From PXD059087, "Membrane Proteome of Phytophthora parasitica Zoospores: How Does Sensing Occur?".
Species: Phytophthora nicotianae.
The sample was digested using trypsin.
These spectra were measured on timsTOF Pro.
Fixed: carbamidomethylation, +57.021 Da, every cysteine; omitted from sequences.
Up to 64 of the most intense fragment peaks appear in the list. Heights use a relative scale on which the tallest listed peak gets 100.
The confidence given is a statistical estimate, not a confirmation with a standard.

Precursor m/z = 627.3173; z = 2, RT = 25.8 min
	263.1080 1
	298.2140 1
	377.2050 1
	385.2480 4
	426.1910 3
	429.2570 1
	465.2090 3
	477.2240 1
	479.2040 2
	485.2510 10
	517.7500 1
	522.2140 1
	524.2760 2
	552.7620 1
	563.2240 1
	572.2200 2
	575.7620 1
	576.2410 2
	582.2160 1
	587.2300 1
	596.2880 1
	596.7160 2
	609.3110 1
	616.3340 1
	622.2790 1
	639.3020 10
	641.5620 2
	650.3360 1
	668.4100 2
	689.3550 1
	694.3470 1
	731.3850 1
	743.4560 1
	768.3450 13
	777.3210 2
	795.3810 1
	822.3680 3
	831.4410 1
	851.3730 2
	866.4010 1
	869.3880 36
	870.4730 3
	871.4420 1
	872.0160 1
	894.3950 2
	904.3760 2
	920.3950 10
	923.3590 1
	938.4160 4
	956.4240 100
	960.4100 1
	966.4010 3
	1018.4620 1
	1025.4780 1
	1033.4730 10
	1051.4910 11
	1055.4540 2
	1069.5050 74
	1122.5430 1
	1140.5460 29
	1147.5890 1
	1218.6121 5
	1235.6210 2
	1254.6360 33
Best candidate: LALSTEDFETK, probability 99%
Modifications: none; Elemental formula: C55H88N12O21; Calculated monoisotopic mass: 1252.6187 Da; Backbone bonds with an ion: 8 of 10; Order not shown by the fragments: E9-K11
Labelled peaks: 377.2050 = y3+, 524.2760 = y4+, 639.3020 = y5+, 768.3450 = y6+, 869.3880 = y7+, 956.4240 = y8+, 1069.5050 = y9+, 1140.5460 = y10+, 298.2140 = b3+, 385.2480 = b4+, 622.2790 = y5-NH3+, 426.1910 = y7-H2O++, 938.4160 = y8-H2O+, 1051.4910 = y9-H2O+, 1122.5430 = y10-H2O+